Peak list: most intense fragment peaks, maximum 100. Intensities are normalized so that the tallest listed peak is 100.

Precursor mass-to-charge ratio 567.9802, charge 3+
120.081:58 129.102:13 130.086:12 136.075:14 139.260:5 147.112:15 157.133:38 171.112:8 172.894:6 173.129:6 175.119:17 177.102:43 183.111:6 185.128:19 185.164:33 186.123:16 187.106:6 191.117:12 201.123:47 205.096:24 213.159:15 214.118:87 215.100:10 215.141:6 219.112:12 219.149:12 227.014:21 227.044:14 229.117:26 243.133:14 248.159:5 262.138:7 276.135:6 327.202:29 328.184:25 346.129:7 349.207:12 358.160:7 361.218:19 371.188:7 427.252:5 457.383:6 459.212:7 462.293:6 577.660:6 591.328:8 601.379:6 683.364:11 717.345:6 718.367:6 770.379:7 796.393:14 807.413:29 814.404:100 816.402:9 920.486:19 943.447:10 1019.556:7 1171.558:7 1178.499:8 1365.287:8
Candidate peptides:
- AILEQQVLSEELTTK (99%)
Modifications: none; Elemental formula: C74H128N18O27; Bond coverage: 10 of 14; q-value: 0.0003; From protein: Microtubule-actin cross-linking factor 1, isoforms 1/2/3/4/5 (MACF1, Q9UPN3); Protein positions: 1463-1477; Organism: Homo sapiens; Neutral mass: 1700.919 Da
Peak assignments: y1 = 147.112 | y2 = 248.159 | y3 = 349.207 | y4 = 462.293 | y5 = 591.328 | y7 = 807.413 | y8 = 920.486 | y9 = 1019.556 | b2 = 185.128 | b4 = 427.252 | b6 = 683.364 | y1-H2O = 129.102 | y1-NH3 = 130.086 | a2 = 157.133

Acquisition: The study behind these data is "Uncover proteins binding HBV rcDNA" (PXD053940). This sample is of Homo sapiens origin. Experimental condition: strain: HepG2-NTCP-K7; material: cell extract; time: 5 min; extract: streptavidin bead pull-down, urea elution. Enzyme used for proteolysis: trypsin. The peptide ions were fragmented by HCD; the mass spectrometer was Orbitrap Exploris 480.